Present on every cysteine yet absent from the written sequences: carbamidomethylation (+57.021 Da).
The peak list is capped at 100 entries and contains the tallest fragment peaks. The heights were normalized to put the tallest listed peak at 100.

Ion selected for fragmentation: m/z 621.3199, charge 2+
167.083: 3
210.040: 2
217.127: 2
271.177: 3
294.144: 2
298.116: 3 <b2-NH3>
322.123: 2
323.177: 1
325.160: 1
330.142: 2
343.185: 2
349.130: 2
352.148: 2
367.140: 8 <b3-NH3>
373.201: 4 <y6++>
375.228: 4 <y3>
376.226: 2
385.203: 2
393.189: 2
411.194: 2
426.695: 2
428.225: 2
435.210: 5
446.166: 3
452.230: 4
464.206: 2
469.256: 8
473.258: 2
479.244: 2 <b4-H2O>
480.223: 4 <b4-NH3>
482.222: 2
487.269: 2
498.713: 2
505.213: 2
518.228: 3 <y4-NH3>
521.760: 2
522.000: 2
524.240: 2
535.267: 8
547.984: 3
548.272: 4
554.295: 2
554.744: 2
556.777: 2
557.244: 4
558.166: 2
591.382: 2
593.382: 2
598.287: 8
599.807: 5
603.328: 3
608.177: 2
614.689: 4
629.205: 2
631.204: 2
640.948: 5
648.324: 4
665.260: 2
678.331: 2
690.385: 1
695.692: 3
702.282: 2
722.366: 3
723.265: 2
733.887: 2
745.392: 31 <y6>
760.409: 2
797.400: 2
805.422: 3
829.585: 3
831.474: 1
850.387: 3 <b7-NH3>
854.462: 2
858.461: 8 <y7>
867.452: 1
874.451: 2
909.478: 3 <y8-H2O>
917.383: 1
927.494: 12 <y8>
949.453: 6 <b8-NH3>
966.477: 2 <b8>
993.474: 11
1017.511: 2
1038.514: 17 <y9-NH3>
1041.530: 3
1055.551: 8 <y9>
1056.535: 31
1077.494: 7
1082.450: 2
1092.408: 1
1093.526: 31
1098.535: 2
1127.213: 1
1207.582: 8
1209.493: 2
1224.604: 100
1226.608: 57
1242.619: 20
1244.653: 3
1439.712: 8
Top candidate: WQS(-h2o)IPLCVEK
Assignment confidence: fairly high
Calculated monoisotopic mass: 1240.6274 Da; Mass error: -1.8 ppm; Matched intensity: 20%; Cleavages seen: 6 of 9; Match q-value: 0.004; Species: Homo sapiens; Measured neutral mass: 1240.625 Da

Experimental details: Sample: Homo sapiens. Digestion protease: trypsin. MS instrument: maXis.